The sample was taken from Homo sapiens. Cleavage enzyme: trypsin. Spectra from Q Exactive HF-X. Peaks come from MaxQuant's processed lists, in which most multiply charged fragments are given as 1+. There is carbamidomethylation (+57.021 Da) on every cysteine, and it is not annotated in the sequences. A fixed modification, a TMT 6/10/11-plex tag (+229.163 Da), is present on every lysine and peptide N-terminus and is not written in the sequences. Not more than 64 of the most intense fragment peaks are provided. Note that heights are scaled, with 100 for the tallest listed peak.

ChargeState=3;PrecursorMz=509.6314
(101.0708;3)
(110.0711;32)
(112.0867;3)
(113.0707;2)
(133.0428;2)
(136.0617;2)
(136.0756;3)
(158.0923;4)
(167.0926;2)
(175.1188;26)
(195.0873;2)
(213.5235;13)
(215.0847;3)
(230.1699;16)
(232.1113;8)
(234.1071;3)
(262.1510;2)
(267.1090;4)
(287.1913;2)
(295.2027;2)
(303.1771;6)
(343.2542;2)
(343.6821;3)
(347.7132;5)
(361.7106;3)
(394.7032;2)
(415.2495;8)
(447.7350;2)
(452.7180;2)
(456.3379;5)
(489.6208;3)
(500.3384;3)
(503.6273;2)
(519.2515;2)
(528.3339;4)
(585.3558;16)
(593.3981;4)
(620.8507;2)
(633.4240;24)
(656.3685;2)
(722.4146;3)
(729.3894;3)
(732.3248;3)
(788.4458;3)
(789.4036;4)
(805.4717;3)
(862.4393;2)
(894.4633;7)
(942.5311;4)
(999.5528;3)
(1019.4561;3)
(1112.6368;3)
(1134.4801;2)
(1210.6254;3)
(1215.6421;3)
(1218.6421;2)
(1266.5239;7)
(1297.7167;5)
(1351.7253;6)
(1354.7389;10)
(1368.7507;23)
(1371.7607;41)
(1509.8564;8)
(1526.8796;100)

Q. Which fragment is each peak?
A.
m/z 101.0708: Imm-Q
m/z 110.0711: Imm-H
m/z 112.0867: Imm-R-NH3
m/z 158.0923: y1-NH3
m/z 175.1188: y1
m/z 230.1699: cleaved tag
m/z 287.1913: b1
m/z 361.7106: b5^2
m/z 415.2495: b2
m/z 447.7350: b7^2
m/z 500.3384: a3
m/z 503.6273: precursor-H2O^3
m/z 528.3339: b3
m/z 585.3558: b4
m/z 620.8507: y9^2
m/z 633.4240: y3
m/z 722.4146: b5
m/z 788.4458: y5-NH3
m/z 805.4717: y5
m/z 894.4633: b7
m/z 942.5311: y6
m/z 999.5528: y7
m/z 1112.6368: y8
m/z 1526.8796: precursor

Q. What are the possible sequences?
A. GQLGHGDTKR
Certainty: firm, 99%

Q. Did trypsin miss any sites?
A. Yes: after K9 (1 in all).